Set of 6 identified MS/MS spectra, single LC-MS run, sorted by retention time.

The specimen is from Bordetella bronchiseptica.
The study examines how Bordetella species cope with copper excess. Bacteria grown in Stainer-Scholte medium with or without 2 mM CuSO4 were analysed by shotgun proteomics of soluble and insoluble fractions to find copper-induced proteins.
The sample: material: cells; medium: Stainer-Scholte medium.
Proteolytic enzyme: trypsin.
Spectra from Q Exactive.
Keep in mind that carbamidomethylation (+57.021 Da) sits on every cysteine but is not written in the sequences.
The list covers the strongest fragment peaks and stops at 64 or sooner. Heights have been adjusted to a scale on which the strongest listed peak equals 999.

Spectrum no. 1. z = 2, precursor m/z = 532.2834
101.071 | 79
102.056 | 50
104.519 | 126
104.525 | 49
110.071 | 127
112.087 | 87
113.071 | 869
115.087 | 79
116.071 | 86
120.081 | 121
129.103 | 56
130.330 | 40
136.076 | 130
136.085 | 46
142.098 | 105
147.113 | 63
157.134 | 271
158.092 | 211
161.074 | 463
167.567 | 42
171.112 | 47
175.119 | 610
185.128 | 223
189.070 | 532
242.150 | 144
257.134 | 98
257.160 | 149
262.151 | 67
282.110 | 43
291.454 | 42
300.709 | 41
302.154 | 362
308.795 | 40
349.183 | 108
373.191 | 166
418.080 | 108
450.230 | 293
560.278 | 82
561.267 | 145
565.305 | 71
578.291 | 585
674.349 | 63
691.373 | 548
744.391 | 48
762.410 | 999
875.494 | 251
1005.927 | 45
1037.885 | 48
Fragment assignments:
y1 +R: 175.119
y2 +S: 262.151
y3 +S: 349.183
y4 +T: 450.230
y5 +Q: 578.291
y6 +I: 691.373
y7 +A: 762.410
y8 +I: 875.494
b2 +GM: 189.070
b3 +I: 302.154
b4 +A: 373.191
y1-NH3: 158.092
y5-H2O: 560.278
y5-NH3: 561.267
y6-NH3: 674.349
y7-H2O: 744.391
a2: 161.074
int IA-CO: 157.134
int IA: 185.128
int IQ: 242.150
Q immonium: 101.071
R-NH3 immonium: 112.087
Peptide: GMIAIQTSSR (99%)
Calculated mass: 1062.5492 Da
Precursor mass error: +2.9 ppm
Protein: DNA gyrase subunit A (gyrA, A0ABR4RD27)
Observed mass: 1062.552 Da
Order not shown by the fragments: G1-M2

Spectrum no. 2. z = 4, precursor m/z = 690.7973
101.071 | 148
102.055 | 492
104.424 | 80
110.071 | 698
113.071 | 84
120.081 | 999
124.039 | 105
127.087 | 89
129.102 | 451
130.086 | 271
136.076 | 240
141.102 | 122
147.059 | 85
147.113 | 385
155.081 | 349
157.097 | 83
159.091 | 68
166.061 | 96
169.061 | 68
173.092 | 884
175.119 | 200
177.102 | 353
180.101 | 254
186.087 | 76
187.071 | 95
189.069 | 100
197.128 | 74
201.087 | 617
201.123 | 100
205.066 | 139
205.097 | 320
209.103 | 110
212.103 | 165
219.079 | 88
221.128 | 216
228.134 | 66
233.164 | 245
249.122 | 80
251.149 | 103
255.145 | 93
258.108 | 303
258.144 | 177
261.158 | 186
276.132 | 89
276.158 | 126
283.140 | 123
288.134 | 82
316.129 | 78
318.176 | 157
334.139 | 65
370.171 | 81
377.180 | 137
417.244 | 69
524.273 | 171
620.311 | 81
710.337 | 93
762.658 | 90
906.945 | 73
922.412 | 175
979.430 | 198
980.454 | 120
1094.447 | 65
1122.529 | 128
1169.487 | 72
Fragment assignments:
y1 +K: 147.113
y2 +E: 276.158
y4 +TF: 524.273
y6 +AD: 710.337
y8 +PD: 922.412
y9 +G: 979.430
y21++: 1094.447
b2 +AE: 201.087
b3 +G: 258.108
b24++: 1169.487
y1-H2O: 129.102
y1-NH3: 130.086
y2-H2O: 258.144
a2: 173.092
int PG-CO: 127.087
int PG: 155.081
int EG-H2O: 169.061
int GF-CO: 177.102
int GGA: 186.087
int EG: 187.071
int SL: 201.123
int GF: 205.097
int PGG: 212.103
int MS: 219.079
int TF-CO: 221.128
int TF: 249.122
int LH: 251.149
int GFA: 276.132
int APGG: 283.140
int EGF-H2O: 316.129
int EGF: 334.139
int PGGAS: 370.171
E immonium: 102.055
H immonium: 110.071
F immonium: 120.081
Peptide: AEGFAPGGASLHNCMSGHGPDADTFEK (90%)
Calculated mass: 2759.1704 Da
Precursor mass error: -3.7 ppm
Protein: Homogentisate 1,2-dioxygenase (hmgA, Q7WNZ3)
Observed mass: 2759.160 Da
Order not shown by the fragments: A1-E2, F4-P6, G7-H18, P20-D21, A22-D23

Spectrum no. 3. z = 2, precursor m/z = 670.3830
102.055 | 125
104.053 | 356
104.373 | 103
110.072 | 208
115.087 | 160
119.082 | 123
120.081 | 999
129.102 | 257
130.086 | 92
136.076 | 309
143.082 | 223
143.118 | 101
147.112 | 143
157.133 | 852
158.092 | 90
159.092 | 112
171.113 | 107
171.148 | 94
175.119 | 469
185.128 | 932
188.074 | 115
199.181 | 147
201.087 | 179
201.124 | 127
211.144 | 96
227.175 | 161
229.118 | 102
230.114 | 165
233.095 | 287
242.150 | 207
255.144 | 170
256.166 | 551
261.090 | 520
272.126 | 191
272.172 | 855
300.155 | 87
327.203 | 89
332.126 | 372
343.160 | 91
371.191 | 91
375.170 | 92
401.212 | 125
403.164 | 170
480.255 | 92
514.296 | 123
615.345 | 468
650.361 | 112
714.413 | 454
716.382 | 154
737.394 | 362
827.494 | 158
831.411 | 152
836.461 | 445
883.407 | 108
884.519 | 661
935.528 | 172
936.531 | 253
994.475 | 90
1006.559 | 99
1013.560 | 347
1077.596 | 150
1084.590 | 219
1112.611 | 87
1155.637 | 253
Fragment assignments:
y1 +R: 175.119
y2 +P: 272.172
y3 +E: 401.212
y4 +I: 514.296
y5 +T: 615.345
y6 +V: 714.413
y7 +L: 827.494
y8 +G: 884.519
y9 +E: 1013.560
y10 +A: 1084.590
y11 +A: 1155.637
b2 +AL: 185.128
b3 +A: 256.166
b4 +A: 327.203
y1-NH3: 158.092
y2-NH3: 255.144
a2: 157.133
int AA-CO: 115.087
int AA: 143.082
int GL-CO: 143.118
int GL: 171.113
int AE: 201.087
int VT: 201.124
int EGL: 300.155
int AEGL: 371.191
E immonium: 102.055
Peptide: ALAAEGLVTIEPR (99%)
Calculated mass: 1338.7507 Da
Precursor mass error: +0.5 ppm
Protein: FCD domain protein (L490_4474, A0ABR4RLU5)
Observed mass: 1338.751 Da
Order not shown by the fragments: A1-L2
Further peaks fit a co-eluting peptide: MEAAVVSGIAFSR, 2+, precursor 669.35. Ions: b2 261.090, b3 332.126, b4 403.164, y4 480.255, y6 650.361, y7 737.394, y8 836.461, y9 935.528, y11 1077.596

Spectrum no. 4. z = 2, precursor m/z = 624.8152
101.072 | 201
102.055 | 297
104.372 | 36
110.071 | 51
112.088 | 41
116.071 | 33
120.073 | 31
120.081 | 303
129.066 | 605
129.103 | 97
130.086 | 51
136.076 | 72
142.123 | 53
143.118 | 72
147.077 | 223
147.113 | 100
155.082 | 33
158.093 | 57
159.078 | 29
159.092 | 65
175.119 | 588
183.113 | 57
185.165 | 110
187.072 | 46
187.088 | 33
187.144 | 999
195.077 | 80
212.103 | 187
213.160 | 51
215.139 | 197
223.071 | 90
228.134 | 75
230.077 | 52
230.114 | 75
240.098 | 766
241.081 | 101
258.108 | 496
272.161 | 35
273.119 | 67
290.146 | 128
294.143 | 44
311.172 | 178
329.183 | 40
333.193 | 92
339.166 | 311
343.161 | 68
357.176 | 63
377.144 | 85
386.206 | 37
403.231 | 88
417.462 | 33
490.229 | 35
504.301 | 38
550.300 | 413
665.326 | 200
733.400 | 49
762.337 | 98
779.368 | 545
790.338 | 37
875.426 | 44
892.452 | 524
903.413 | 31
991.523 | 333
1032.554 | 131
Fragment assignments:
y1 +R: 175.119
y2 +D: 290.146
y3 +L: 403.231
y4 +F: 550.300
y5 +D: 665.326
y6 +N: 779.368
y7 +L: 892.452
y8 +V: 991.523
b2 +EQ: 258.108
b3 +V: 357.176
y1-NH3: 158.093
y2-NH3: 273.119
y3-NH3: 386.206
y6-NH3: 762.337
y7-NH3: 875.426
b2-H2O: 240.098
b2-NH3: 241.081
b3-H2O: 339.166
a1: 102.055
a2: 230.114
a3: 329.183
int VL-CO: 185.165
int VL: 213.160
int QV: 228.134
int ND: 230.077
int LND: 343.161
int NDF: 377.144
int LNDF: 490.229
Q immonium: 101.072
R-NH3 immonium: 112.088
F immonium: 120.081
Peptide: EQVLNDFLDR (99%)
Calculated mass: 1247.6146 Da
Precursor mass error: +1.0 ppm
Protein: Transcription termination/antitermination protein NusA (nusA, A0ABR4RBE2)
Observed mass: 1247.616 Da
Order not shown by the fragments: E1-Q2

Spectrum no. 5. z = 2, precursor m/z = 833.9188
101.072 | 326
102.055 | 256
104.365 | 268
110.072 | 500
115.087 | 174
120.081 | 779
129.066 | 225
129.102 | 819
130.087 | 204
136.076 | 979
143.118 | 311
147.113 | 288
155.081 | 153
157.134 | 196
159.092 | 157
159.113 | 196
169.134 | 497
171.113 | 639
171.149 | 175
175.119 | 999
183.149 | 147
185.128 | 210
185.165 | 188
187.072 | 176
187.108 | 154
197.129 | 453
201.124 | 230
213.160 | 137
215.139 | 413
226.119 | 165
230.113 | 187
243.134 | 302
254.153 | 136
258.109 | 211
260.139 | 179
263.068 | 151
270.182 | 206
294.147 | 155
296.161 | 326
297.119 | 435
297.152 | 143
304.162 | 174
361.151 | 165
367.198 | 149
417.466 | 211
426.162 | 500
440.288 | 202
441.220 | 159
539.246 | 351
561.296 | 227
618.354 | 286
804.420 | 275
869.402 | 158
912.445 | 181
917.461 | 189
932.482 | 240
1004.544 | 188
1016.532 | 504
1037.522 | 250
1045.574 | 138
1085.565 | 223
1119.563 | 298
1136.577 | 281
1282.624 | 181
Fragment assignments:
y1 +R: 175.119
y6: 618.354
y10: 1004.544
y11 +D: 1119.563
y12 +Y: 1282.624
b2 +EL: 243.134
b3-H2O: 296.161
b4-H2O: 367.198
a1: 102.055
a2: 215.139
Y immonium: 136.076
Peptide: ELAAYDTDGIATLSAR (90%)
Calculated mass: 1665.8210 Da
Precursor mass error: +1.2 ppm
Protein: MaoC-like protein (L490_2176, A0ABR4RFQ5)
Observed mass: 1665.823 Da
Order not shown by the fragments: E1-L2, T7-I10, A11-A15

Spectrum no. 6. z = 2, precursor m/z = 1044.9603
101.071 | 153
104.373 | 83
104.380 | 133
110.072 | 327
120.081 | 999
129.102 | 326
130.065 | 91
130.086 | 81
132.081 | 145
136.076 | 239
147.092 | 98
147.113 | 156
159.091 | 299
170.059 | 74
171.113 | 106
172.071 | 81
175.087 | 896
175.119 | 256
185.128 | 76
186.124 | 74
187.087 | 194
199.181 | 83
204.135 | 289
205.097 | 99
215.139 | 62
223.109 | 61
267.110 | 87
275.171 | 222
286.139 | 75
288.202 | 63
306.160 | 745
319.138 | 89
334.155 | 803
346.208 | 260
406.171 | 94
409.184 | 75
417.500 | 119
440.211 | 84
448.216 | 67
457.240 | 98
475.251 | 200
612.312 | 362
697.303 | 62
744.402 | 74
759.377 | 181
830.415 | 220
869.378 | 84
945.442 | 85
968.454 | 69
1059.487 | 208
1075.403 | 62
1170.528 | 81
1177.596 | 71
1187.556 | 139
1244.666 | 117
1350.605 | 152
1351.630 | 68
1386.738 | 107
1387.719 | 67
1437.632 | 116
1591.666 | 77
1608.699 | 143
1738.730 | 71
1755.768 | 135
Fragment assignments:
y1 +K: 147.113
y2 +G: 204.135
y3 +A: 275.171
y4 +A: 346.208
y5 +E: 475.251
y6 +H: 612.312
y7 +F: 759.377
y8 +A: 830.415
y9 +D: 945.442
y10 +N: 1059.487
y11 +Q: 1187.556
y12 +Y: 1350.605
y13 +S: 1437.632
y15 +GN: 1608.699
y16 +F: 1755.768
b2 +FW: 334.155
y1-H2O: 129.102
y1-NH3: 130.086
y2-H2O: 186.124
y5-H2O: 457.240
y11-NH3: 1170.528
y15-NH3: 1591.666
y16-NH3: 1738.730
y16-H2O++: 869.378
a2: 306.160
int GN: 172.071
int FG: 205.097
int HE: 267.110
int FGN: 319.138
int YQN: 406.171
int HEAA: 409.184
Q immonium: 101.071
H immonium: 110.072
F immonium: 120.081
Y immonium: 136.076
W immonium: 159.091
Peptide: FWFGNSYQNDAFHEAAGK (99%)
Calculated mass: 2087.9126 Da
Precursor mass error: -3.1 ppm
Protein: Receptor family ligand-binding protein (L490_4244, A0ABR4RI99)
Observed mass: 2087.906 Da
Order not shown by the fragments: F1-W2, G4-N5